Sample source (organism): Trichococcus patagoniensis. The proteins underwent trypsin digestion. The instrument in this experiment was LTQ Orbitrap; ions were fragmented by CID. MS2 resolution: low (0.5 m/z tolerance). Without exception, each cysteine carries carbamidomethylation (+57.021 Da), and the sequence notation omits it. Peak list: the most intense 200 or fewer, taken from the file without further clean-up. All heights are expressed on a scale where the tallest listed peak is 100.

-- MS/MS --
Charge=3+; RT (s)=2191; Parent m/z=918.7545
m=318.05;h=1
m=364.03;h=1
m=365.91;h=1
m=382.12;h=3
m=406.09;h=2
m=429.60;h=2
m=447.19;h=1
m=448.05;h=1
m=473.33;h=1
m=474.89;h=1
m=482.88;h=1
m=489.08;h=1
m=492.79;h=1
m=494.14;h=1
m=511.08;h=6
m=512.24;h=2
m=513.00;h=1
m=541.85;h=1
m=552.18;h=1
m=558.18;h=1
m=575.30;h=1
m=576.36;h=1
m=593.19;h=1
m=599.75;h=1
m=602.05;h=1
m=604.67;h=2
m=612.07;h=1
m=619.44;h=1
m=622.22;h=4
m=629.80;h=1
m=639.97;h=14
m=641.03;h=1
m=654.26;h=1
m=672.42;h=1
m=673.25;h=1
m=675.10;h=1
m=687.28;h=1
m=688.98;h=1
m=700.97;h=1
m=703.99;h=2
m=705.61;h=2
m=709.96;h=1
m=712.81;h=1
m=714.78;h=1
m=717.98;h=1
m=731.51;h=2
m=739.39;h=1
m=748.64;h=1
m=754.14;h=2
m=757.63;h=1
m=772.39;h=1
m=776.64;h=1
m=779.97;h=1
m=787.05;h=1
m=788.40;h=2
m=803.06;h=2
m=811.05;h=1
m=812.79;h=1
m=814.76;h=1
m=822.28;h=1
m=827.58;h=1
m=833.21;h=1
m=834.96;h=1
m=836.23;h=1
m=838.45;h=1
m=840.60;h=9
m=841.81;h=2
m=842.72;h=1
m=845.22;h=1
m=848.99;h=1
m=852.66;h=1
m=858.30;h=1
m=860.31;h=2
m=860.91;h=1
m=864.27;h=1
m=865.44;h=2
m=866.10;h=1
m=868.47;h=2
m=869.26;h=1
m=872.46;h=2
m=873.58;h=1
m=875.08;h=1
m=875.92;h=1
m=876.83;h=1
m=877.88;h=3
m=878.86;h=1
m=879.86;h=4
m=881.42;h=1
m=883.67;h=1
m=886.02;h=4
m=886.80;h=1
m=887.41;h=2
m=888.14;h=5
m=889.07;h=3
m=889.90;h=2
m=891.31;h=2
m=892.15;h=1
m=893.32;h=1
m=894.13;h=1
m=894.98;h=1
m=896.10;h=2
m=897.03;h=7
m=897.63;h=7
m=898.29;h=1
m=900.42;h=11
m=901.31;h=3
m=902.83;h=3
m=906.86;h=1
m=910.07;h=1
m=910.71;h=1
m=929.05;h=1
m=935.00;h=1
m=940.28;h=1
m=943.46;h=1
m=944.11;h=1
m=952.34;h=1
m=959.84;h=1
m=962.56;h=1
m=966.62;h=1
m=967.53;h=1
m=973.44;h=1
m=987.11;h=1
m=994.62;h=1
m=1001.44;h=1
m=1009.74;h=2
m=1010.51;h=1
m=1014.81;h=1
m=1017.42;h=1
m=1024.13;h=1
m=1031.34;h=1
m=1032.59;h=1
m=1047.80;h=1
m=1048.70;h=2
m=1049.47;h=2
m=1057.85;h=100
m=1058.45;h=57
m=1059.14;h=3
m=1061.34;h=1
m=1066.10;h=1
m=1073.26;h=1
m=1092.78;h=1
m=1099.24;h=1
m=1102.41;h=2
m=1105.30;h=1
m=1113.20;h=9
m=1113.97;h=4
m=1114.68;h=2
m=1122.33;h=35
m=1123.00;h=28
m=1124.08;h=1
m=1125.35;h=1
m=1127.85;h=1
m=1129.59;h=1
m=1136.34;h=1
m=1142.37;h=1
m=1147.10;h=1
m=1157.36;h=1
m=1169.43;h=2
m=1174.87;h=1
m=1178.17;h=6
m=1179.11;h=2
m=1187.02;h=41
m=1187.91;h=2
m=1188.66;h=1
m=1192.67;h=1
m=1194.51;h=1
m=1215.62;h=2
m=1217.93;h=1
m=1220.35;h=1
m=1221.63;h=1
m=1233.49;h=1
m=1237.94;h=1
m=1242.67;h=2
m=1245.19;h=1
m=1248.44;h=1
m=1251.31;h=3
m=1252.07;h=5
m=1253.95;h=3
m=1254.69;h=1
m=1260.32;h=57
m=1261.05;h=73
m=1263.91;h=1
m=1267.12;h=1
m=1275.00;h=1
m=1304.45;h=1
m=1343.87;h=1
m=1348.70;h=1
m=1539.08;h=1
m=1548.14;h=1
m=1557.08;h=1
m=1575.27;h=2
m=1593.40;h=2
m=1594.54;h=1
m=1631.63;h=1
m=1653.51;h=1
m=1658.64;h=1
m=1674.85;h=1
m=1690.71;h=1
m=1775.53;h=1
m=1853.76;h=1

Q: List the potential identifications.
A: {"SM[+15.9949]FEEPNQTMAEQIAYYEAKETK": "99%"}

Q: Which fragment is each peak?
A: 1057.85 [y18²⁺], 1122.33 [y19²⁺], 1187.02 [y20²⁺], 1261.05 [y21²⁺], 840.60 [y21³⁺], 382.12 [b3], 511.08 [b4], 639.97 [b5], 1253.95 [b21²⁺], 1178.17 [y20-H2O²⁺], 622.22 [b5-H2O], 512.24 [b4 isotope], 641.03 [b5 isotope]

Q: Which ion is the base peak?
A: The peak at m/z 1057.85 is y18²⁺: the last 18 residues (PNQTMAEQIAYYEAKETK), charge 2+.

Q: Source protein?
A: Pyruvate dehydrogenase E1 component subunit alpha (C8U37_101217, A0A2T5IRE5), residues 347 to 369.

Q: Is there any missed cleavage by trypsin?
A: Missed sites: 1, after K20.